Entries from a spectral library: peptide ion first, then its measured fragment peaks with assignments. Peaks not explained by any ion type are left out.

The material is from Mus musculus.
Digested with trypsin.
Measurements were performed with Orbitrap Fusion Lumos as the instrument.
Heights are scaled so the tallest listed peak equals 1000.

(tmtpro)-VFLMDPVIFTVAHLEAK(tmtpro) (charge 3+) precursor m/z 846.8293
-----
1467.835 : 22 b10
1319.769 : 33 y9
1219.714 : 79 b8
1172.697 : 24 y8
1106.629 : 310 b7
1078.632 : 45 a7
1071.655 : 36 y7
1007.552 : 43 b6
972.587 : 127 y6
910.507 : 1000 b5
901.545 : 192 y5
795.478 : 191 b4
767.481 : 23 a4
764.486 : 308 y4
664.438 : 385 b3
651.403 : 380 y3
636.441 : 30 a3
633.395 : 56 y3-H2O
551.354 : 258 b2
522.362 : 223 y2
507.229 : 47 int. FLMD
425.241 : 22 int. DPVI
404.285 : 265 b1
376.290 : 97 a1
360.160 : 39 int. LMD
322.190 : 50 int. AHL
312.158 : 48 int. DPV
310.213 : 55 int. PVI
308.173 : 33 int. VAH
305.215 : 119 tag ion
261.161 : 56 int. FL
251.151 : 66 int. HL
249.125 : 33 int. FT
247.075 : 54 int. MD
231.114 : 36 int. FT-H2O
223.156 : 75 int. HL-CO
209.104 : 98 int. AH
197.129 : 114 int. PV
181.109 : 33 int. AH-CO
169.134 : 137 int. PV-CO
120.081 : 120 imm F
110.072 : 410 imm H
104.053 : 56 imm M
-----
Conf.: 99%

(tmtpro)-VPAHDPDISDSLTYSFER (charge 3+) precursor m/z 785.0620
-----
1529.727 : 124 y13
1432.670 : 35 y12
1317.641 : 102 y11
1204.551 : 178 y10
1186.562 : 31 y10-H2O
1117.519 : 67 y9
1002.494 : 201 y8
915.467 : 45 y7
824.461 : 61 b5
802.378 : 89 y6
767.412 : 25 b12-H2O++
709.438 : 31 b4
701.329 : 67 y5
572.375 : 565 b3
544.379 : 94 a3
538.263 : 44 y4
518.776 : 111 b7++
501.340 : 38 b2
421.185 : 127 int. PAHD
412.735 : 218 b5++
404.285 : 547 b1
376.293 : 123 a1
355.220 : 79 b4++
328.115 : 77 int. DPD
326.174 : 35 int. PDI
324.132 : 26 int. AHD
306.158 : 29 int. PAH
305.216 : 108 tag ion
253.094 : 176 int. HD
225.098 : 26 int. HD-CO
213.088 : 179 int. DP
201.124 : 33 int. IS
185.093 : 70 int. DP-CO
175.120 : 153 y1
158.093 : 21 y1-NH3
136.076 : 78 imm Y
120.081 : 92 imm F
112.087 : 23 imm R-NH3
110.072 : 1000 imm H
-----
Conf.: 99%

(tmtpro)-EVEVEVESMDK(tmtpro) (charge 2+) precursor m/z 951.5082
-----
1451.707 : 96 b10
1369.696 : 59 y9
1240.646 : 92 y8
1205.620 : 115 b8
1187.614 : 92 b8-H2O
1141.574 : 177 y7
1118.594 : 288 b7
1012.537 : 185 y6
989.548 : 304 b6
913.469 : 240 y5
895.460 : 56 y5-H2O
890.483 : 829 b5
784.423 : 376 y4
761.439 : 519 b4
733.446 : 127 a4
697.389 : 181 y3
662.371 : 1000 b3
634.378 : 100 a3
566.350 : 217 y2
533.328 : 357 b2
505.330 : 131 a2
457.231 : 72 int. VEVE
451.322 : 650 y1
434.259 : 849 b1
406.263 : 202 a1
358.163 : 50 int. EVE
328.188 : 41 int. VEV
305.216 : 470 tag ion
229.120 : 111 int. VE
-----
Conf.: 99%

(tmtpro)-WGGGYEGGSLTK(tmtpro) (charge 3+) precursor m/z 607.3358
-----
1155.545 : 63 b9
1137.539 : 112 b9-H2O
1127.554 : 38 a9
1068.512 : 77 b8
954.466 : 162 b6
926.470 : 47 a6
866.531 : 53 y6
825.426 : 489 b5
797.432 : 223 a5
752.488 : 46 y4
665.455 : 132 y3
662.360 : 898 b4
647.450 : 32 y3-H2O
634.369 : 69 a4
605.341 : 139 b3
552.370 : 863 y2
548.319 : 69 b2
534.360 : 49 y2-H2O
491.297 : 156 b1
463.302 : 85 a1
451.322 : 758 y1
367.742 : 54 y4-H2O++
305.217 : 168 tag ion
293.115 : 49 int. YE
215.140 : 37 int. LT
202.084 : 41 int. GGS
184.073 : 47 int. GGS-H2O
136.076 : 1000 imm Y
102.055 : 260 imm E
-----
Conf.: 99%

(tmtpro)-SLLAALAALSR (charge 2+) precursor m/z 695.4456
-----
1215.751 : 185 b10
1015.659 : 151 b8
998.638 : 332 y10
944.614 : 202 b7
885.555 : 331 y9
873.571 : 302 b6
772.468 : 349 y8
760.491 : 1000 b5
701.436 : 246 y7
689.450 : 510 b4
686.441 : 107 parent-H2O++
630.391 : 141 y6
618.416 : 554 b3
517.317 : 237 y5
505.333 : 300 b2
446.280 : 136 y4
392.249 : 508 b1
375.239 : 87 y3
364.252 : 105 a1
358.210 : 107 y3-NH3
327.203 : 113 int. AALA
305.216 : 226 tag ion
256.168 : 186 int. LAA
245.127 : 167 y2-NH3
175.120 : 782 y1
158.093 : 191 y1-NH3
112.087 : 134 imm R-NH3
-----
Conf.: 99%

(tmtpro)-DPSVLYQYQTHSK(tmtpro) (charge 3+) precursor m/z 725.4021
-----
979.540 : 192 b6
816.486 : 719 b5
776.469 : 281 y4
703.396 : 820 b4
675.408 : 581 y3
604.329 : 255 b3
586.325 : 161 b3-H2O
538.355 : 968 y2
451.323 : 1000 y1
420.241 : 757 b1
305.218 : 348 tag ion
292.132 : 291 int. YQ
136.076 : 949 imm Y
110.072 : 743 imm H
101.071 : 288 imm Q
-----
Conf.: 99%